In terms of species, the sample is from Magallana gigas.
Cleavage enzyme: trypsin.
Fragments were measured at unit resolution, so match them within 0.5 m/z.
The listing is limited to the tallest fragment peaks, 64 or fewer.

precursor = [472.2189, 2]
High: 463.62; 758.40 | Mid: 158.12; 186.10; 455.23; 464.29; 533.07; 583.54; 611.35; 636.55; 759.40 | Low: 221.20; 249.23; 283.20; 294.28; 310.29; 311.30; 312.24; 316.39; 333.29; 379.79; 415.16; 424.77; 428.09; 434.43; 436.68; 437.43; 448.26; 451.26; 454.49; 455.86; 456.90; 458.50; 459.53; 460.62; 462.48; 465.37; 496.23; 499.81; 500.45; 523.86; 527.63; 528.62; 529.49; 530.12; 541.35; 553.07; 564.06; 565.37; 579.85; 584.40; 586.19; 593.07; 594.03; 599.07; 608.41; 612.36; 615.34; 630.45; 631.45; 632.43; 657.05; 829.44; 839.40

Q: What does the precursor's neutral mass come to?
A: 942.423 Da, found by subtracting 1.00728 from the m/z and multiplying the difference by 2.

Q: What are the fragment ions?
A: a2 158.12, b2 186.10, y2 310.29, b3 333.29, b4 448.26, precursor-H2O²⁺ 463.62, y3 496.23, y4 611.35, y4 isotope 612.36, y5 758.40, y5 isotope 759.40, y6 829.44

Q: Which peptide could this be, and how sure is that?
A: NAFDWYK, 0.95

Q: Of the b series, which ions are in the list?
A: b2, b3 and b4.

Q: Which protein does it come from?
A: UspA domain-containing protein (CGI_10025135, K1RXH3), residues 26 to 32 (other genes whose proteins hold it: 1).